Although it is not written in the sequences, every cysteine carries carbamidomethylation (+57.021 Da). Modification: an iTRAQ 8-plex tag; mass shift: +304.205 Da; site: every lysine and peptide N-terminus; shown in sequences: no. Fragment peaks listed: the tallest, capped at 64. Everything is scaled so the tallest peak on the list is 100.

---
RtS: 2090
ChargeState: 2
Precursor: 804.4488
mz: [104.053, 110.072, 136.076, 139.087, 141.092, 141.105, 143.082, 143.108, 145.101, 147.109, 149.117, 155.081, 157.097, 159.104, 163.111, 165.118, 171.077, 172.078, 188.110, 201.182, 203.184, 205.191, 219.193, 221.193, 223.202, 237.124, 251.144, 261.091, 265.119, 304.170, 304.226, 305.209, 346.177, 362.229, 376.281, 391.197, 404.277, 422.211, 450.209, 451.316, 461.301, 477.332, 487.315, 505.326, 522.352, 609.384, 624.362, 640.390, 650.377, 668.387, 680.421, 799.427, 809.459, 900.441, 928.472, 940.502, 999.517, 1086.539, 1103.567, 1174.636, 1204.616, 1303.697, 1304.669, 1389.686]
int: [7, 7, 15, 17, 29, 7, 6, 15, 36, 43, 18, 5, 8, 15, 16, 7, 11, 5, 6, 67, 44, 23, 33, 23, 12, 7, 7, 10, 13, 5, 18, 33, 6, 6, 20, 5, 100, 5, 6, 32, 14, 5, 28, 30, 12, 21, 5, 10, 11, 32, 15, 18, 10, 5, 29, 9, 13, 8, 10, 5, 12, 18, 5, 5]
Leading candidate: VTYMEASAK (firm, 99%)
PTMs: only the fixed ones; Elemental formula: C57[13C]14H118N16[15N]2O21S; Explained intensity: 46%; Bond coverage: 8 of 8; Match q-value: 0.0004; Precursor neutral mass: 1606.883 Da; Order not fixed by the main ion series: none
Ion assignments:
m/z 404.277: b1
m/z 305.209: cleaved tag
m/z 668.387: b3
m/z 451.316: y1
m/z 505.326: b2
m/z 928.472: b5
m/z 487.315: b2-H2O
m/z 609.384: y3
m/z 376.281: a1
m/z 799.427: b4
m/z 680.421: y4
m/z 136.076: Imm-Y
m/z 265.119: int TY
m/z 1204.616: y8
m/z 522.352: y2
m/z 650.377: b3-H2O
m/z 640.390: a3
m/z 809.459: y5
m/z 1103.567: y7
m/z 261.091: int ME
m/z 940.502: y6
m/z 1086.539: b7
m/z 237.124: int TY-CO
m/z 104.053: Imm-M
m/z 477.332: a2

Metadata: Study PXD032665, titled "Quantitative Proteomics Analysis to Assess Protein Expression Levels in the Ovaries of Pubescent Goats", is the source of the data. Organism of origin: Capra hircus. Experimental condition: strain: Anhui white goat; material: ovary; itraq mix: prepubertal and pubertal ovaries. Protease used: trypsin. Spectra from Q Exactive HF.